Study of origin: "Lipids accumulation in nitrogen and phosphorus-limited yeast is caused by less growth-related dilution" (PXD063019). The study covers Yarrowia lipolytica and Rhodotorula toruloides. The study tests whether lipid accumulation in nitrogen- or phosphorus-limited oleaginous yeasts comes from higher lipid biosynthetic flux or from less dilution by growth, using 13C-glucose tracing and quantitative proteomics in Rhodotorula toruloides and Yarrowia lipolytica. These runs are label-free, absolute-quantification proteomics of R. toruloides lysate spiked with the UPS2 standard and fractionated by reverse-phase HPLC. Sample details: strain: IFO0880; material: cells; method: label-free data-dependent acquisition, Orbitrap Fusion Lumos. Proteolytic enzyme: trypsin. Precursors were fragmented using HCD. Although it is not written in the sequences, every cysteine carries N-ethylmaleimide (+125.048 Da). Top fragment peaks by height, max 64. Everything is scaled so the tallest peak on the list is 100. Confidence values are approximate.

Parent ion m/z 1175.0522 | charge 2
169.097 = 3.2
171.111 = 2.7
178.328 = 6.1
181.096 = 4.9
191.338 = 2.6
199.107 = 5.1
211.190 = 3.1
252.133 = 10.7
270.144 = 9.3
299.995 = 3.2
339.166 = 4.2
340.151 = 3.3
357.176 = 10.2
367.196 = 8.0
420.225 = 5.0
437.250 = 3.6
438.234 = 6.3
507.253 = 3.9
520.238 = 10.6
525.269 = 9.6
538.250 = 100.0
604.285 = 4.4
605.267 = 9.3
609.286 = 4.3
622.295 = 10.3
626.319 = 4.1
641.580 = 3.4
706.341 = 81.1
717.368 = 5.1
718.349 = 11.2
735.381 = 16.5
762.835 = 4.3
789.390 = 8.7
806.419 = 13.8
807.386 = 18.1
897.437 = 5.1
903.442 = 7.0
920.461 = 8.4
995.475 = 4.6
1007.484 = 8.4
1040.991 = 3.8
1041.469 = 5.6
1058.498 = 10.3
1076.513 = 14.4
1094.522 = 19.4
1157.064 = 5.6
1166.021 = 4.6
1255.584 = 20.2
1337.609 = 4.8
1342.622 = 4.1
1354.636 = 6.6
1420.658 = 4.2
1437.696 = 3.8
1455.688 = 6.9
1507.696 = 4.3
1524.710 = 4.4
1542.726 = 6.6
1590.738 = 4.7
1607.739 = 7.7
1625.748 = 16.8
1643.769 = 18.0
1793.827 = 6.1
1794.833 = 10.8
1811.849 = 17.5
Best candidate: QQHDLLANSSPYTSTPAPTASY (confidence 99%)
Mods: none
Molecular formula: C102H153N27O37
Calculated mass: 2348.0921 Da
Precursor mass error: -0.9 ppm
Intensity explained: 86%
Backbone bonds with an ion: 14 of 21
Neutral mass: 2348.090 Da
Residues the ladder does not order: Q1-L5, P11-Y12, P18-T19, S21-Y22
Marked peaks: 340.151 y3 | 538.250 y5 | 609.286 y6 | 706.341 y7 | 807.386 y8 | 995.475 y10 | 1255.584 y12 | 1342.622 y13 | 622.295 b5 | 735.381 b6 | 806.419 b7 | 920.461 b8 | 1007.484 b9 | 1094.522 b10 | 1354.636 b12 | 1455.688 b13 | 1542.726 b14 | 1643.769 b15 | 1811.849 b17 | 1040.991 b20²⁺ | 520.238 y5-H2O | 604.285 b5-H2O | 605.267 b5-NH3 | 717.368 b6-H2O | 718.349 b6-NH3 | 789.390 b7-NH3 | 903.442 b8-NH3 | 1076.513 b10-H2O | 1337.609 b12-NH3 | 1437.696 b13-H2O | 1524.710 b14-H2O | 1625.748 b15-H2O | 1793.827 b17-H2O | 1794.833 b17-NH3 | 897.437 b17-H2O²⁺ | 169.097 PA internal | 171.111 TP-CO internal | 181.096 TP-H2O internal | 199.107 TP internal | 252.133 TPA-H2O internal | 270.144 TPA internal | 357.176 STPA internal | 367.196 TPAP internal | 438.234 PAPTA internal | 525.269 PAPTAS internal